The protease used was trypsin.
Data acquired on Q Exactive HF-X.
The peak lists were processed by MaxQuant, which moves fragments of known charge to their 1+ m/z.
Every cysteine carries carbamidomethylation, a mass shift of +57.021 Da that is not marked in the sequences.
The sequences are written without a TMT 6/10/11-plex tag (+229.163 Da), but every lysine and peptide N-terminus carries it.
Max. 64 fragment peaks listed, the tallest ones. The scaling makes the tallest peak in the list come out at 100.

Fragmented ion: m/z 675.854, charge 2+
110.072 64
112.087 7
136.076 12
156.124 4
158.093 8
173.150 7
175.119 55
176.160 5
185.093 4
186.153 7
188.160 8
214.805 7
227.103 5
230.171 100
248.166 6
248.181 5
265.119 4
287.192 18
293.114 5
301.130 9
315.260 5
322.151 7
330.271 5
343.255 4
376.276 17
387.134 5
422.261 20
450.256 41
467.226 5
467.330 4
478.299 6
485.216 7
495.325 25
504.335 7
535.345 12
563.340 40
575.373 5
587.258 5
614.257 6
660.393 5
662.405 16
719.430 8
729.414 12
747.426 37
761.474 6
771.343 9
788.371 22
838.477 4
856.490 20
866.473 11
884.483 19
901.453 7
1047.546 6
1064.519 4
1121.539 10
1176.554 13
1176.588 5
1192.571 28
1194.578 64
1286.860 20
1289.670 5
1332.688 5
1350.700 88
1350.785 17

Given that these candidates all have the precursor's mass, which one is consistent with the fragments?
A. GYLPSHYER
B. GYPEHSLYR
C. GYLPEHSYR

A - GYLPSHYER. Matched b and y ions by option: 13 for A, 6 for B and 9 for C.

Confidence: 99%
Peak annotations: 175.12 (y1), 467.23 (y3), 788.37 (y6), 901.45 (y7), 1064.52 (y8), 287.19 (b1), 450.26 (b2), 563.34 (b3), 660.39 (b4), 747.43 (b5), 884.48 (b6), 1047.55 (b7), 1176.59 (b8), 158.09 (y1-NH3), 587.26 (y4-NH3), 771.34 (y6-NH3), 729.41 (b5-H2O), 866.47 (b6-H2O), 422.26 (a2), 535.35 (a3), 719.43 (a5), 856.49 (a6), 1350.70 (parent), 185.09 (internal-PS), 265.12 (internal-YE-CO), 293.11 (internal-YE), 301.13 (internal-HY), 322.15 (internal-PSH), 485.22 (internal-PSHY), 614.26 (internal-PSHYE), 110.07 (H immonium), 112.09 (R-NH3 immonium), 136.08 (Y immonium), 230.17 (intact tag)